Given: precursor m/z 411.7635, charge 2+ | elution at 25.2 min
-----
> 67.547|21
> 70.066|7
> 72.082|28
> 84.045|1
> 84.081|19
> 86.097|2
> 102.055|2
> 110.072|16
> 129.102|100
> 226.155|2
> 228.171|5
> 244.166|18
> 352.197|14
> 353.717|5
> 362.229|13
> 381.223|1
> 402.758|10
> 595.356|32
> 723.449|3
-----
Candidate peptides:
#1 VKTLHPK (confidence 0.99)
Modified residues: none | Calculated monoisotopic mass: 821.5123 Da | Precursor mass error: +0.2 ppm | Matched intensity: 92% | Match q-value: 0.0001 | From protein: Bifunctional purine biosynthesis protein PurH (purH, Q88DK3) | Location: 71-77 | Taxon: Pseudomonas putida | Neutral mass: 821.512 Da | Residues the ladder does not order: T3-L4, P6-K7
Annotated peaks:
y2 +PK	244.166
y3 +H	381.223
y5 +TL	595.356
y6 +K	723.449
y6^2+	362.229
b2 +VK	228.171
y1-18	129.102
y2-18	226.155
y6-17^2+	353.717
p-18^2+	402.758
int(TLH)	352.197
P immonium	70.066
V immonium	72.082
K-17 immonium	84.081
L/I immonium	86.097
H immonium	110.072

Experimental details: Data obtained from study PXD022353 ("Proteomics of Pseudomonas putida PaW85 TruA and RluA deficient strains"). Organism: Pseudomonas putida KT2440. Recorded for this sample: strain: PaW85 (KT2440 isogenic); material: whole cells; genotype: wild type; medium: M9 glucose + casamino acids; time: mid-log phase. Protein cleavage by trypsin. Which instrument? LTQ Orbitrap XL.